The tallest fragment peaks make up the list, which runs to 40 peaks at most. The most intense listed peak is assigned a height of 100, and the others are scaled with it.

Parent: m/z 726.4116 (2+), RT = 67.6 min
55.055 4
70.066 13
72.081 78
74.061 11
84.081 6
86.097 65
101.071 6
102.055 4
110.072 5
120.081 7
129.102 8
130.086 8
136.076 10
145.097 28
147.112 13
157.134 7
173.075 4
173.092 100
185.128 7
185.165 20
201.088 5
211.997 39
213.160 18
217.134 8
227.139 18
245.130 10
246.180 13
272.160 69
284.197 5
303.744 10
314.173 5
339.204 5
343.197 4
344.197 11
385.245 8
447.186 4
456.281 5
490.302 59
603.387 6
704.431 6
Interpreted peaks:
  147.112 y1 +K
  246.180 y2 +V
  490.302 y4 +PF
  603.387 y5 +L
  704.431 y6 +T
  173.092 b2 +TA
  272.160 b3 +V
  385.245 b4 +L
  456.281 b5 +A
  129.102 y1-H2O
  130.086 y1-NH3
  74.061 a1
  145.097 a2
  157.134 internal LA-CO
  185.128 internal LA
  185.165 internal VL-CO
  201.088 internal AE
  213.160 internal VL
  217.134 internal PF-CO
  245.130 internal PF
  284.197 internal AVL
  314.173 internal LAE
  344.197 internal PFV
  70.066 Imm-P
  72.081 Imm-V
  84.081 Imm-K-NH3
  86.097 Imm-L/I
  102.055 Imm-E
  120.081 Imm-F
  136.076 Imm-Y
Best match: TAVLAEYTLPFVK
Est. probability: 0.99
Modifications: none | Elemental formula: C70H110N14O19 | Precursor mass error: +1.0 ppm | Bonds covered: 9 of 12 | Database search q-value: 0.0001 | Order taken from the database: T1-A2, E6-Y7, P10-F11

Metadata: Sample from Fructobacillus tropaeoli. Sample details: strain: CRL 2034; material: cell-free extract; medium: MRSf; time: 24 h growth; extract: size-exclusion chromatography selenium peak fraction, trypsin digest. Digestion: trypsin. Fragmentation was carried out by HCD, with Q Exactive HF as the instrument.